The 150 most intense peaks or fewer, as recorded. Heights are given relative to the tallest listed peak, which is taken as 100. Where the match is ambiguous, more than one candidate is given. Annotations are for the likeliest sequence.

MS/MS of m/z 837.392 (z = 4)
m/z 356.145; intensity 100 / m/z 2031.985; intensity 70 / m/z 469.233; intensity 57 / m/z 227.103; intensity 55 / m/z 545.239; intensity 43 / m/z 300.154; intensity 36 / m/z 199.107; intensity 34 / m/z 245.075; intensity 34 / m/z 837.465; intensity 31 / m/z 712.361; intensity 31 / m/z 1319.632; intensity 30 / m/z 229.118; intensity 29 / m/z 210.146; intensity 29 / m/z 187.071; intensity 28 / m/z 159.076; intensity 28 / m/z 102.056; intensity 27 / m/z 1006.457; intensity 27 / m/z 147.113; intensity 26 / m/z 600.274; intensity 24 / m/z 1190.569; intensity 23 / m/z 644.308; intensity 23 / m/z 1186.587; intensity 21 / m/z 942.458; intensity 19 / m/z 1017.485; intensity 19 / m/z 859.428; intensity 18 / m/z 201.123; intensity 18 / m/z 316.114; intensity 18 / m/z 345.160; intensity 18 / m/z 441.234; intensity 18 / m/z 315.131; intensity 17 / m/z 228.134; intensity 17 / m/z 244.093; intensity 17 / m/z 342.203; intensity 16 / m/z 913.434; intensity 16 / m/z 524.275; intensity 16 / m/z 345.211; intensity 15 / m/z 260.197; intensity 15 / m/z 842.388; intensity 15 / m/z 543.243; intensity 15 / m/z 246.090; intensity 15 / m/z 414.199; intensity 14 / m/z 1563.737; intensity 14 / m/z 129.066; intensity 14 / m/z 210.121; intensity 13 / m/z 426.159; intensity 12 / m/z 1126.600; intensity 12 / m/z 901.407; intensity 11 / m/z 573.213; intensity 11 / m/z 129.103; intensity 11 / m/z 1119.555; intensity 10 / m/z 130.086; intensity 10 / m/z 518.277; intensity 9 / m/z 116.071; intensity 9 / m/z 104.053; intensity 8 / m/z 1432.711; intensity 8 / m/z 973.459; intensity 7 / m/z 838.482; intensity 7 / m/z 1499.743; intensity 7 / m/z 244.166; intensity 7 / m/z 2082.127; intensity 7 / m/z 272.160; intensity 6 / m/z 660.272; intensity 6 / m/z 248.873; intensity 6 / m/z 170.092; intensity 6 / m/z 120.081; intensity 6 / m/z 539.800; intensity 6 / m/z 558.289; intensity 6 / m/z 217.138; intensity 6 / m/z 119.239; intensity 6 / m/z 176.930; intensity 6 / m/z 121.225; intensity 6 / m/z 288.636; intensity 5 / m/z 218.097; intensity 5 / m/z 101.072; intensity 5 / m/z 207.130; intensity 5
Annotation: 147.113 -> y_1 +K, 260.197 -> y_2 +I, 518.277 -> y_4 +EE, 712.361 -> y_6 +GH, 859.428 -> y_7 +F, 1006.457 -> y_8 +M[Oxidation], 1119.555 -> y_9 +I, 1190.569 -> y_10 +A, 1319.632 -> y_11 +E, 1432.711 -> y_12 +L, 1563.737 -> y_13 +M, 2031.985 -> y_17, 187.071 -> b_2 +DA, 300.154 -> b_3 +I, 414.199 -> b_4 +N, 545.239 -> b_5 +M, 644.308 -> b_6 +V, 901.407 -> b_9 +EAG, 129.103 -> y_1-18, 130.086 -> y_1-17, 159.076 -> a_2, 272.160 -> a_3, 244.093 -> internal-GAD, 315.131 -> internal-AGAD, 316.114 -> internal-ADE, 345.160 -> internal-NMV, 356.145 -> internal-PEE, 469.233 -> internal-PEEI, 600.274 -> internal-PEEIM, 102.056 -> imm. E, 104.053 -> imm. M, 120.081 -> imm. F
First choice: DAINMVEAGADEVPEEIMLEAIM[Oxidation]FGHEEIK [confident, 99%]
Chemical formula: C144H228N34O51S3
Calculated mass: 3345.5455 Da
Matched intensity: 56%
Bond coverage: 18 of 29
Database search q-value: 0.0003
Protein match: Polyribonucleotide nucleotidyltransferase (pnp, P50849)
Species: Bacillus subtilis

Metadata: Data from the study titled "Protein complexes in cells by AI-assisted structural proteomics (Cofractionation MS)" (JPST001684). The sample derives from Bacillus subtilis subsp. subtilis str. 168. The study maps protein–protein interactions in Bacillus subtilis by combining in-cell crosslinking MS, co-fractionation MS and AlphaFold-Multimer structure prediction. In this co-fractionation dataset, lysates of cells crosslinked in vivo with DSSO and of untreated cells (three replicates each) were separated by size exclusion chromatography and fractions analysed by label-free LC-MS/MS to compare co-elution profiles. The sample: strain: 168. Proteolytic enzyme: trypsin. Instrument used: Q Exactive.